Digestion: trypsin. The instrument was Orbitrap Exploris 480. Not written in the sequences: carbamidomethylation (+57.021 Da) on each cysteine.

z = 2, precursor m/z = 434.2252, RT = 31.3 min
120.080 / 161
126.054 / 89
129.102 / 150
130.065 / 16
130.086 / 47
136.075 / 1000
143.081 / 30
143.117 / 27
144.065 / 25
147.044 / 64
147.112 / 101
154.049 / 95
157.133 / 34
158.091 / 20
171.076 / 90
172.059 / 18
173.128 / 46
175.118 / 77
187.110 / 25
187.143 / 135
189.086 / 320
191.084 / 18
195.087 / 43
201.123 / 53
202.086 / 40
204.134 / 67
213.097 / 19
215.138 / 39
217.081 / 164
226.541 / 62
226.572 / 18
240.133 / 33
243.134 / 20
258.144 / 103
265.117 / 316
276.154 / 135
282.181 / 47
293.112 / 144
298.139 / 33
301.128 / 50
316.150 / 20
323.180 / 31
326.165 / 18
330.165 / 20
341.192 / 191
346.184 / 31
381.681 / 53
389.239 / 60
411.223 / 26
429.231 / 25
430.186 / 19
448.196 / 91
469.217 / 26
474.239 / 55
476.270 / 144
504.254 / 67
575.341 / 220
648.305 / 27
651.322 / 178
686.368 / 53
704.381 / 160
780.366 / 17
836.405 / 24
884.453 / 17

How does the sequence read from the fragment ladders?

For the precursor at m/z 434.2252 in charge state 2+, the neutral mass is 866.436 Da.

Beginning at water plus a proton (19.018), read the y ions from the C-terminus:
y1 147.112: +128.094 = K
y2 276.154: +129.042 = E
y3 389.239: +113.085 = L/I
y4 476.270: +87.031 = S
y5 575.341: +99.071 = V
y6 704.381: +129.040 = E
From: last y ion; to: whole peptide (MH+); difference: 163.06 = Y

The peptide comes out as YEVSIEK, calculated mass 866.439 Da. The mass differences alone cannot distinguish L from I.

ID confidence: very strong
Labelled peaks:
mz,ion
129.102,y1-H2O
130.086,y1-NH3
136.075,Imm-Y
147.112,y1
173.128,int. SI-CO
201.123,int. SI
215.138,int. IE-CO
243.134,int. IE
258.144,y2-H2O
265.117,a2
276.154,y2
293.112,b2
298.139,int. EVS-H2O
316.150,int. EVS
330.165,int. SIE
389.239,y3
429.231,int. EVSI
476.270,y4
575.341,y5
686.368,y6-H2O
704.381,y6